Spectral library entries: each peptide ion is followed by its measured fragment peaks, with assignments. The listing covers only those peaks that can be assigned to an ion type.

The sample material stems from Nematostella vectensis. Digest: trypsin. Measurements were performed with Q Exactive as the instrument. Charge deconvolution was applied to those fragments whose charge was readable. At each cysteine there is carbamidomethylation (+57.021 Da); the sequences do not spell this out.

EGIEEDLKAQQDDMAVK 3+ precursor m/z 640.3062
147.113 40 y(1)
169.061 22 b(2)-H2O
187.071 30 b(2)
201.124 8 int DL-CO
215.139 19 int IE-CO
229.118 6 int DL
241.082 19 int EE-H2O
242.186 7 int LK
243.134 14 int IE
246.182 18 y(2)
259.092 14 int EE
282.145 30 y(5) 2+
317.219 7 y(3)
356.108 21 int EED-H2O
374.121 8 int EED
411.187 6 b(4)-H2O
448.258 18 y(4)
558.765 5 y(10)-NH3 2+
563.286 15 y(5)
678.312 30 y(6)
736.860 23 y(13)-H2O 2+
789.349 14 y(7)-NH3
806.369 14 y(7)
917.398 7 y(8)-NH3
934.424 14 y(8)
1005.466 64 y(9)
1133.561 47 y(10)
1246.647 71 y(11)
1361.671 77 y(12)
1490.709 64 y(13)
1601.740 65 y(14)-H2O
1619.748 100 y(14)
Match probability: 99%

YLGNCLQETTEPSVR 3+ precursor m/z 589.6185
133.043 3 imm(C(cam))
136.076 39 imm(Y)
175.119 15 y(1)
229.640 9 y(4) 2+
249.160 36 a(2)
277.155 14 b(2)
332.104 7 int GNC
361.219 4 y(3)
441.246 8 y(4)-NH3
458.272 100 y(4)
514.756 3 y(9)-H2O 2+
587.317 18 y(5)
608.248 8 b(5)
688.361 33 y(6)
789.410 25 y(7)
900.439 4 y(8)-H2O
918.451 23 y(8)
1028.491 4 y(9)-H2O
Match probability: 99%

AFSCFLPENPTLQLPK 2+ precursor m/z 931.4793
129.102 3 y(1)-H2O
147.113 2 y(1)
191.118 5 a(2)
219.113 7 b(2)
227.103 2 int PE
244.166 9 y(2)
248.070 7 int SC
280.111 4 int CF-CO
288.135 3 b(3)-H2O
306.144 3 b(3)
308.106 6 int CF
341.146 5 int PEN
355.233 2 int LQL
357.249 4 y(3)
377.127 5 int FSC-H2O
395.138 11 int FSC
440.251 5 int PTLQ
448.165 5 b(4)-H2O
466.176 4 b(4)
468.281 2 y(4)-NH3
485.305 6 y(4)
508.224 3 int SCFL
553.335 5 int PTLQL
585.251 4 a(5)
595.235 3 b(5)-H2O
613.242 5 b(5)
652.331 3 int PENPTL
698.330 3 a(6)
708.315 5 b(6)-H2O
726.327 4 b(6)
796.496 11 y(7)
910.537 6 y(8)
1119.606 3 y(10)-NH3
1136.631 100 y(10)
1249.715 15 y(11)
1396.791 3 y(12)
Match probability: 99%